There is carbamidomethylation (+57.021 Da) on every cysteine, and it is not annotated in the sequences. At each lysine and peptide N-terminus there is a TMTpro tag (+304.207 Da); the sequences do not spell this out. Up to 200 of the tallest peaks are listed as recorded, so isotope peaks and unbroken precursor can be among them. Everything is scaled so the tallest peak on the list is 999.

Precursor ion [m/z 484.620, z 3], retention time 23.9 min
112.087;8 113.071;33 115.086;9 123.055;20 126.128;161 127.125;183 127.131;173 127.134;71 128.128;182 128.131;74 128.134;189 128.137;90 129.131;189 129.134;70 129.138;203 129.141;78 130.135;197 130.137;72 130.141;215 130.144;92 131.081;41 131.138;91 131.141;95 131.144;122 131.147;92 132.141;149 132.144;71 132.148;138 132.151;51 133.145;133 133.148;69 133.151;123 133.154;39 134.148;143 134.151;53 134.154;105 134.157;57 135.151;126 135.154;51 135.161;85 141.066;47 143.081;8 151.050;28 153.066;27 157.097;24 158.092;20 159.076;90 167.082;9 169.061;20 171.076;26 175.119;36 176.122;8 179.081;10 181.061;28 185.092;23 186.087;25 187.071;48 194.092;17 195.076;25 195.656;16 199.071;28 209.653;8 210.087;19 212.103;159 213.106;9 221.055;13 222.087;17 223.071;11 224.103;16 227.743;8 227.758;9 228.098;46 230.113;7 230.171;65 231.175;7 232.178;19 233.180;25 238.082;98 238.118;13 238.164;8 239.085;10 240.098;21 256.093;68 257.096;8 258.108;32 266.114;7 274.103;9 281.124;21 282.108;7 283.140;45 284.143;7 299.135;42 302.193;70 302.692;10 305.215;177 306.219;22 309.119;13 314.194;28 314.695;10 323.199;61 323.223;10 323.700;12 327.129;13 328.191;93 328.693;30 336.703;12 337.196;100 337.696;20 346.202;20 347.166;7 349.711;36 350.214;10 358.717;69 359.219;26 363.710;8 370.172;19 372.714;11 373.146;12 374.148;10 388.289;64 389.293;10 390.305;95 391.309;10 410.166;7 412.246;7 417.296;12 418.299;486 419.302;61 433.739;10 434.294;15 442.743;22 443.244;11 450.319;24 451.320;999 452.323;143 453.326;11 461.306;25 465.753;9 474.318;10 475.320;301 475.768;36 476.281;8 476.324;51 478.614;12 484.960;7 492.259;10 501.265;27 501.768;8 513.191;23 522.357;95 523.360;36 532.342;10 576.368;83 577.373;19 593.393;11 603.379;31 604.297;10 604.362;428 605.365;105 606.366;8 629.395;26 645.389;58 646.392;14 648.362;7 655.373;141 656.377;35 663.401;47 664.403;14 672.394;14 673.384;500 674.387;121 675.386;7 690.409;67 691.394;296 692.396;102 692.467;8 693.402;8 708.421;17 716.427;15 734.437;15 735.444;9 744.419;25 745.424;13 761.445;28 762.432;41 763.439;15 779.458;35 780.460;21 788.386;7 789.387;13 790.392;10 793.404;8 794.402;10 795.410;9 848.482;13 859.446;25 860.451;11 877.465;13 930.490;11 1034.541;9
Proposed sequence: LGESAN[-17.0265]AAK, high
Modifications: ammonia loss on N6 | Chemical formula: C51[13C]14H108N12[15N]4O20 | Monoisotopic mass: 1450.8277 Da | Explained intensity: 79% | Bond coverage: 8 of 8 | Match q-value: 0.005 | Species: Homo sapiens | Neutral mass: 1450.838 Da
Annotated peaks:
- 451.32: y1
- 673.38: b4-H2O
- 418.30: b1
- 604.36: b3
- 475.32: b2
- 691.39: b4
- 130.14: reporter ion
- 129.14: reporter ion
- 130.14: reporter ion
- 128.13: reporter ion
- 129.13: reporter ion
- 127.13: reporter ion
- 128.13: reporter ion
- 305.22: intact tag
- 127.13: reporter ion
- 126.13: reporter ion
- 132.14: reporter ion
- 134.15: reporter ion
- 452.32: y1 isotope
- 132.15: reporter ion
- 133.15: reporter ion
- 135.15: reporter ion
- 133.15: reporter ion
- 131.14: reporter ion
- 674.39: b4-H2O isotope
- 605.37: b3 isotope
- 134.15: reporter ion
- 692.40: b4 isotope
- 337.20: y4-NH3++
- 238.08: internal SAN[-17.0265]-H2O
- 131.14: reporter ion
- 522.36: y2
- 390.31: a1
- 131.15: reporter ion
- 130.14: reporter ion
- 131.14: reporter ion
- 128.14: reporter ion
- 159.08: internal SA
- 135.16: reporter ion
- 576.37: a3
- 129.14: reporter ion
- 128.13: reporter ion
- 130.14: reporter ion
- 132.14: reporter ion
- 127.13: reporter ion
- 129.13: reporter ion
- 133.15: reporter ion
- 256.09: internal SAN[-17.0265]
- 690.41: y4
- 419.30: b1 isotope
- 134.16: reporter ion
- 134.15: reporter ion
- 132.15: reporter ion
- 135.15: reporter ion
- 476.32: b2 isotope
- 187.07: internal GE
- 663.40: a4
- 141.07: internal AN[-17.0265]-CO
- 131.08: internal SA-CO
- 762.43: b5
- 133.15: reporter ion
- 523.36: y2 isotope
- 761.45: y5
- 859.45: b6
- 744.42: b5-H2O
- 306.22: intact tag isotope
- 240.10: internal AN[-17.0265]A
- 337.70: y4-NH3++ isotope
- 169.06: internal AN[-17.0265]
- 577.37: a3 isotope
- 434.29: y1-NH3
- 763.44: b5 isotope
- 734.44: a5
- 664.40: a4 isotope
- 848.48: y6
- 327.13: internal SAN[-17.0265]A
- 745.42: b5-H2O isotope
- 478.61: precursor-H2O+++
- 860.45: b6 isotope
- 930.49: b7
- 372.71: y5-NH3++
- 453.33: y1 2nd isotope
- 593.39: y3
- 391.31: a1 isotope
- 239.09: internal SAN[-17.0265]-H2O isotope
- 1034.54: y8
- 115.09: internal AA-CO
- 274.10: internal GES
- 735.44: a5 isotope
- 143.08: internal AA
- 606.37: b3 2nd isotope
- 693.40: b4 2nd isotope
- 257.10: internal SAN[-17.0265] isotope
- 675.39: b4-H2O 2nd isotope

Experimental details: The sample is from Homo sapiens. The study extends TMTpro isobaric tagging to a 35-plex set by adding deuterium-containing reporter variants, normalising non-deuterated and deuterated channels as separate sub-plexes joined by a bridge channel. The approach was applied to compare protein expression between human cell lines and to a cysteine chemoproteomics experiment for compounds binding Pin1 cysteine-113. Experimental condition: material: cells. The digesting enzyme was trypsin. Fragment ions were generated by HCD.